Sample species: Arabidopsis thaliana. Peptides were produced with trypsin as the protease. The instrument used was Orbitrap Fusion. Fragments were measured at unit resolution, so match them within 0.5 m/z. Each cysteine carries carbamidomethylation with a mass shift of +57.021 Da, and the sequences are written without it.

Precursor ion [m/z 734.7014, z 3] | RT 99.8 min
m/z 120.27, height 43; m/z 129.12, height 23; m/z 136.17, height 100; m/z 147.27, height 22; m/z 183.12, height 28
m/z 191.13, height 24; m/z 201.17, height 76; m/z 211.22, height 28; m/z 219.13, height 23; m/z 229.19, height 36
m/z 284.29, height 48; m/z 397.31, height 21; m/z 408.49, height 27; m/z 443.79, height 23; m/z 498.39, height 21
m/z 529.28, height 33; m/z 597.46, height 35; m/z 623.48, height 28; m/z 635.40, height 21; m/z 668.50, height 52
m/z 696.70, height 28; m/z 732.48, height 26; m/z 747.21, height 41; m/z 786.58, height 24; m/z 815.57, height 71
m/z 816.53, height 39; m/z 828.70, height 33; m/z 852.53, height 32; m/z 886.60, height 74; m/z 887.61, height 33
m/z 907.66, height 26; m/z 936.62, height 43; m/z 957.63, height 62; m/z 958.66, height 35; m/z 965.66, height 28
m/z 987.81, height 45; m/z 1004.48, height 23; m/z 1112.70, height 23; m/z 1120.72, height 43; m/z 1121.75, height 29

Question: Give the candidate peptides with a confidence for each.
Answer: EVGNM[+15.9949]YTASLYAAFASLIHK
Match probability: 99%

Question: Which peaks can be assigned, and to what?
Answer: immonium F 120.27; y1-H2O 129.12; immonium Y 136.17; y1 147.27; a2 201.17; b2-H2O 211.22; b2 229.19; y2 284.29; y3 397.31; y7^2+ 408.49; y8^2+ 443.79; y14^3+ 498.39; b5-H2O 529.28; y5 597.46; b11^2+ 623.48; y6 668.50; y13^2+ 696.70; y14^2+ 747.21; y7 815.57; y7 M+1 816.53; y15^2+ 828.70; y8 886.60; y8 M+1 887.61; y9 957.63; y9 M+1 958.66; y18^2+ 987.81; y10 1120.72; y10 M+1 1121.75

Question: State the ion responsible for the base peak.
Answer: m/z 136.17 is due to immonium Y, that is, the immonium ion of tyrosine.

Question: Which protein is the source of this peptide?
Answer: Hydroxymethylglutaryl-CoA synthase (HMGS, P54873), residues 323 to 342.